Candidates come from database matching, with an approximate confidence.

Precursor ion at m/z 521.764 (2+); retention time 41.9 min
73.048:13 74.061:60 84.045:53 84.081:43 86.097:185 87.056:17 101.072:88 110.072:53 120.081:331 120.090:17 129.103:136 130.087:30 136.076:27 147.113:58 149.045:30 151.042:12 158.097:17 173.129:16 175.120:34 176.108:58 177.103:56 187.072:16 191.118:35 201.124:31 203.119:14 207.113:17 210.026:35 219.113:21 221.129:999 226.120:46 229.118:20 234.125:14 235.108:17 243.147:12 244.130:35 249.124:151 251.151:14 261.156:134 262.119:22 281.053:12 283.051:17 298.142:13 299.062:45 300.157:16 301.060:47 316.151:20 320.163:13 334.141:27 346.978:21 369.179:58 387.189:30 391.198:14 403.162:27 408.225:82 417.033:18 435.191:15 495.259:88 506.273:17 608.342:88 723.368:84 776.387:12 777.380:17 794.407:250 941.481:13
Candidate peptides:
1) TFADLSFNK [0.99]
Mods: none
Share of listed intensity explained: 79%
Backbone bonds with an ion: 8 of 8
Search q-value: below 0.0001
Taxon: Gibberella zeae
Measured neutral mass: 1041.513 Da
Order not fixed by the main ion series: none
Marked peaks: 74.061 [a1], 84.081 [imm. K-NH3], 86.097 [imm. L/I], 87.056 [imm. N], 120.081 [imm. F], 129.103 [y1-H2O], 130.087 [y1-NH3], 147.113 [y1], 173.129 [int LS-CO], 187.072 [int AD], 191.118 [int FA-CO], 201.124 [int LS], 207.113 [int SF-CO], 219.113 [int FA], 221.129 [a2], 229.118 [int DL], 234.125 [int FN-CO], 235.108 [int SF], 243.147 [y2-H2O], 244.130 [y2-NH3], 249.124 [b2], 261.156 [y2], 262.119 [int FN], 298.142 [int DLS-H2O], 300.157 [int ADL], 316.151 [int DLS], 320.163 [b3], 334.141 [int FAD], 387.189 [int ADLS], 391.198 [y3-NH3], 408.225 [y3], 435.191 [b4], 495.259 [y4], 608.342 [y5], 723.368 [y6], 777.380 [y7-NH3], 794.407 [y7], 941.481 [y8]

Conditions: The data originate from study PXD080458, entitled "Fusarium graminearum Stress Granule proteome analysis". The sample was sourced from Fusarium graminearum. Conditions of this sample: extract: stress granule-enriched fraction. The proteins underwent trypsin digestion. The instrument was Q Exactive.